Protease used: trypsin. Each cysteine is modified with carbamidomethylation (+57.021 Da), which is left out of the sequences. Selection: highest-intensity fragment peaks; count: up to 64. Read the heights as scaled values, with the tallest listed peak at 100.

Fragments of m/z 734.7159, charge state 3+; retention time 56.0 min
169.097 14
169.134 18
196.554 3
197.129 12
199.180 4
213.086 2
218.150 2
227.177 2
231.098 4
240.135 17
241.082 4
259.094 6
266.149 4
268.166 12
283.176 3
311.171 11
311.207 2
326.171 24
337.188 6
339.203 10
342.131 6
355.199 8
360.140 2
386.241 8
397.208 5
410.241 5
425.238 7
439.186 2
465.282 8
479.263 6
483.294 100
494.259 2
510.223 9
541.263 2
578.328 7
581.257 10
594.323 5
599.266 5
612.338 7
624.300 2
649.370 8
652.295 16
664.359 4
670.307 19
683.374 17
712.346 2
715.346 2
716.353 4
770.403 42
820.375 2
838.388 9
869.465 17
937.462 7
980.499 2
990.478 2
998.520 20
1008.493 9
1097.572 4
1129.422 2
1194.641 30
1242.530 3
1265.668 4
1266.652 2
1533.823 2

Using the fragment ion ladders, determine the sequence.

Precursor: m/z 734.7159; charge: 3+; neutral mass: 2201.126 Da.

In the y series, reading runs from the C-terminus and begins at water plus a proton (19.018):
y2 218.150: +199.132 = tentatively A + K, order unknown
y4 386.241: +168.091 = tentatively A + P, order unknown
y5 483.294: +97.053 = P
y6 612.338: +129.044 = E
y7 683.374: +71.036 = A
y8 770.403: +87.029 = S
y9 869.465: +99.062 = V
y10 998.520: +129.055 = E
y11 1097.572: +99.052 = V
y12 1194.641: +97.069 = P
y13 1265.668: +71.027 = A
Last y ion to whole peptide (MH+): 936.47 = an unassigned stretch

b series read N-terminus first; origin at a proton (1.007):
b2 259.094: +258.087 = maybe E + E
b3 360.140: +101.046 = T
b(n) 599.266: +239.126 = an unassigned stretch
b(n) 670.307: +71.041 = A
b(n) 838.388: +168.081 = tentatively A + P, order unknown
b(n) 937.462: +99.074 = V
b(n) 1008.493: +71.031 = A

Putting the steps together: <258.087>T<239.126>A<168.081>VAPVEVSAEP<168.091><199.132>. This is not a full sequence.

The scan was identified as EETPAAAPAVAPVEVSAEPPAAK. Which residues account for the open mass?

EE weighs 258.085, for the gap of 258.087.
PAA weighs 239.127, for the gap of 239.126.
PA weighs 168.090, for the gap of 168.081.
PA weighs 168.090, for the gap of 168.091.
AK weighs 199.132, for the gap of 199.132.
Calculated mass 2201.122 Da; observed 2201.126 Da.

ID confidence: firm, 99%
Assignments: internal-PA at 169.10 | internal-PV-CO at 169.13 | internal-PV at 197.13 | y2 at 218.15 | a2 at 231.10 | internal-PAA at 240.14 | b2-H2O at 241.08 | b2 at 259.09 | internal-PPA at 266.15 | internal-PAV at 268.17 | internal-PAAA at 311.17 | internal-PVE at 326.17 | internal-PPAA at 337.19 | internal-APAV at 339.20 | b3-H2O at 342.13 | b3 at 360.14 | y4 at 386.24 | internal-APVE at 397.21 | internal-PVEV at 425.24 | b4-H2O at 439.19 | internal-PAAAPA at 479.26 | y5 at 483.29 | b5-H2O at 510.22 | b6-H2O at 581.26 | y6-H2O at 594.32 | b6 at 599.27 | y6 at 612.34 | b7-H2O at 652.30 | b7 at 670.31 | y7 at 683.37 | y8 at 770.40 | b9-H2O at 820.38 | b9 at 838.39 | y9 at 869.47 | b10 at 937.46 | y10-H2O at 980.50 | b11-H2O at 990.48 | y10 at 998.52 | b11 at 1008.49 | y11 at 1097.57 | y12 at 1194.64 | y13 at 1265.67